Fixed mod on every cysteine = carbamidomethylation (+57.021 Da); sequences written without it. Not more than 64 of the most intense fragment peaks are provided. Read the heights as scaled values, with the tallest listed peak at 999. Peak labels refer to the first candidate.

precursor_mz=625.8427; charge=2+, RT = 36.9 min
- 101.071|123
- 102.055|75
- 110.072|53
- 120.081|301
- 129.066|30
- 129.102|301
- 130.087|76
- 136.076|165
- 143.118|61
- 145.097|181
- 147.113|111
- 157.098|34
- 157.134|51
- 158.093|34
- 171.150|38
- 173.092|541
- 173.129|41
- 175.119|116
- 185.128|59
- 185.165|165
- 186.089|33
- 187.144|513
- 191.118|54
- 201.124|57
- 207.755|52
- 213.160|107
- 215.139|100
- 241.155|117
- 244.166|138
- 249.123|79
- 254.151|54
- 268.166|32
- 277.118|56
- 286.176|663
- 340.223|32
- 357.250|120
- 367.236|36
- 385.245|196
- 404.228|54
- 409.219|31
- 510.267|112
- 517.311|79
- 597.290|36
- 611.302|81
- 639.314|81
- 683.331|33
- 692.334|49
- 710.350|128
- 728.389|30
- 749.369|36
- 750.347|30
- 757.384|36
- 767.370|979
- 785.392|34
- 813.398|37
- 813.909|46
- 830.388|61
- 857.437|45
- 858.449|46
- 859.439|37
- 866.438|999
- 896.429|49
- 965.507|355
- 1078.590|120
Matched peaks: 175.119: y1 +R, 409.219: y3 +FS, 510.267: y4 +T, 639.314: y5 +E, 710.350: y6 +A, 767.370: y7 +G, 866.438: y8 +V, 965.507: y9 +V, 1078.590: y10 +L, 173.092: b2 +TA, 286.176: b3 +L, 385.245: b4 +V, 158.093: y1-NH3, 692.334: y6-H2O, 750.347: y7-NH3, 268.166: b3-H2O, 367.236: b4-H2O, 145.097: a2, 357.250: a4, 101.071: int GA-CO, 129.066: int GA, 129.102: int VG-CO, 157.098: int VG, 157.134: int AL-CO, 185.128: int AL, 185.165: int LV-CO, 213.160: int LV, 249.123: int TF, 102.055: immonium E, 120.081: immonium F
Assignment: TALVVGAETFSR
Confidence: 0.99
Mods: none
Order not shown by the fragments: T1-A2, F10-S11

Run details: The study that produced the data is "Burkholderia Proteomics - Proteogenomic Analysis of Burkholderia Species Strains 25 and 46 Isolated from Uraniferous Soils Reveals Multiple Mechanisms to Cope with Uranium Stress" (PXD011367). The sample analysed here came from Burkholderia sp. H5.7(2011). Sample details: strain: SRS-46; genome: SAMN08567954; material: cells; treatment: uranyl nitrate; dose: 1000 µM uranium; time: 1 day; medium: 4 M medium with 0.04% yeast extract. Peptides were generated by digestion with trypsin. Instrument: Q Exactive.